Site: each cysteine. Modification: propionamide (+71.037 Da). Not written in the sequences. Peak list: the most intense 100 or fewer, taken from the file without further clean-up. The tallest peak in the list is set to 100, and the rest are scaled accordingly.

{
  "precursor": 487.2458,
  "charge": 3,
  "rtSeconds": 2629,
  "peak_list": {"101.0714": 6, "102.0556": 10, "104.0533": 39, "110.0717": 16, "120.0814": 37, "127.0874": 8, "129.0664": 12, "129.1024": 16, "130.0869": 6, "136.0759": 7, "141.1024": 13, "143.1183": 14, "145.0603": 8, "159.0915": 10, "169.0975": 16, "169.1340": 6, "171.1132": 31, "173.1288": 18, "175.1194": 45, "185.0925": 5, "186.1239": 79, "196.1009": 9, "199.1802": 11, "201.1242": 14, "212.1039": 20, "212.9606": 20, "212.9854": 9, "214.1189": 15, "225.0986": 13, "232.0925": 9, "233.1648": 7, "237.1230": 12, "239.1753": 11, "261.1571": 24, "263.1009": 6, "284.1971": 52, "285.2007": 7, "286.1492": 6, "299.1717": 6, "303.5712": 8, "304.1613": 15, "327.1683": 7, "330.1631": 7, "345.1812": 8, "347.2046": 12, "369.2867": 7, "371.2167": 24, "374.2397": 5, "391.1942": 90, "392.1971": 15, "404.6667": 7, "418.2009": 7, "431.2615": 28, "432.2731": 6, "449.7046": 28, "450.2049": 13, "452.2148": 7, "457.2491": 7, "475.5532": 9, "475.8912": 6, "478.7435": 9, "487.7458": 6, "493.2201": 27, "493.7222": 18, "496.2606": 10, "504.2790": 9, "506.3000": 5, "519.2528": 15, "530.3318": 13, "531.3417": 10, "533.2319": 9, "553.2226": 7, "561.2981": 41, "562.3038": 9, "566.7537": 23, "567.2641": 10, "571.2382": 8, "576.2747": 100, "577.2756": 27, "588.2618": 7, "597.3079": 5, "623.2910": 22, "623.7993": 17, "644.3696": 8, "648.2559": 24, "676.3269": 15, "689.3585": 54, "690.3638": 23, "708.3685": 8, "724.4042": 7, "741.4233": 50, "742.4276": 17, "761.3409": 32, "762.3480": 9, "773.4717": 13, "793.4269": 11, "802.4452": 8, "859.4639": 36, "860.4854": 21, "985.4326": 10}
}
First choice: SGSLENMPNVGINK (very strong)
Chemical formula: C60H102N18O22S
Monoisotopic mass: 1458.7137 Da
Error: +1.3 ppm
Share of listed intensity explained: 17%
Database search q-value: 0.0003
Source protein: Biliverdin reductase A (BLVRA, A0AAA9T1Q1)
Position in protein: 259-272
Taxon: Bos taurus
Observed mass: 1458.716 Da
Order not fixed by the main ion series: S1-G2, E5-N6, N13-K14
Fragment assignments:
- 261.1571: y2
- 374.2397: y3
- 431.2615: y4
- 530.3318: y5
- 644.3696: y6
- 741.4233: y7
- 371.2167: y7(2+)
- 145.0603: b2
- 232.0925: b3
- 345.1812: b4
- 588.2618: b6
- 129.1024: y1-H2O
- 130.0869: y1-NH3
- 724.4042: y7-NH3
- 327.1683: b4-H2O
- 571.2382: b6-NH3
- 102.0556: imm(E)
- 104.0533: imm(M)
- 742.4276: y7 13C
Likely co-fragmented peptide: NVLFSHLDDNER, 3+, precursor 486.90. Ions: y1 175.1194, b2 214.1189, y2 304.1613, y3 418.2009, y4 533.2319, y5 648.2559, y6 761.3409, y8 985.4326

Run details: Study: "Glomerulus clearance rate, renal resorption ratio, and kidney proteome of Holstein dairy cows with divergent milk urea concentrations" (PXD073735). Source organism: Bos taurus. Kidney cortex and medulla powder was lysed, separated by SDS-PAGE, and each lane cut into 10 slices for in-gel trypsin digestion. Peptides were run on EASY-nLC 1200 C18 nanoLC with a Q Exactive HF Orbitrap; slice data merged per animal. Experimental condition: strain: German Holstein; material: kidney cortex and medulla; medium: total mixed ration, 15% crude protein. The peptides result from digestion with trypsin. Spectrometer: Q Exactive HF.